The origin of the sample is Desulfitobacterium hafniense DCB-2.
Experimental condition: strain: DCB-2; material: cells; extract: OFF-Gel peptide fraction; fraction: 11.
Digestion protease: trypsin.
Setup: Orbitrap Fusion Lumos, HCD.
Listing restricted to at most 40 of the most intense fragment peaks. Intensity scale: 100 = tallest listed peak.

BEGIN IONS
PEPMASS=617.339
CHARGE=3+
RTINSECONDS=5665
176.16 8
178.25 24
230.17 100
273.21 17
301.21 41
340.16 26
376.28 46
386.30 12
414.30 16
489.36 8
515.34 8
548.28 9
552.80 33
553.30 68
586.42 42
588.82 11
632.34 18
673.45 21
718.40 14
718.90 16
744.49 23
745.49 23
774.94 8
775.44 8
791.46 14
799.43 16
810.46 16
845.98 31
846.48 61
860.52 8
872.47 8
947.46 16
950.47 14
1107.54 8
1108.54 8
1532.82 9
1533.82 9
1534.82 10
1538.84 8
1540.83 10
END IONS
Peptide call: [TMT6plex]-TAIFEIM[Oxidation]PIYGGHR
Confidence: strong
PTMs: a TMT 6/10/11-plex tag on the N-terminus and oxidation on M7; Molecular formula: C82[13C]4H133N20[15N]O22S; Monoisotopic mass: 1848.9759 Da; Backbone bonds with an ion: 4 of 13; Source protein: Type II secretion system protein E (Dhaf_3555, B8FQB2); Location: 510-523; Protein's organism: Desulfitobacterium hafniense
Peak assignments:
230.17  tag ion
515.34  b3
791.46  b5
799.43  y7
1538.84  b12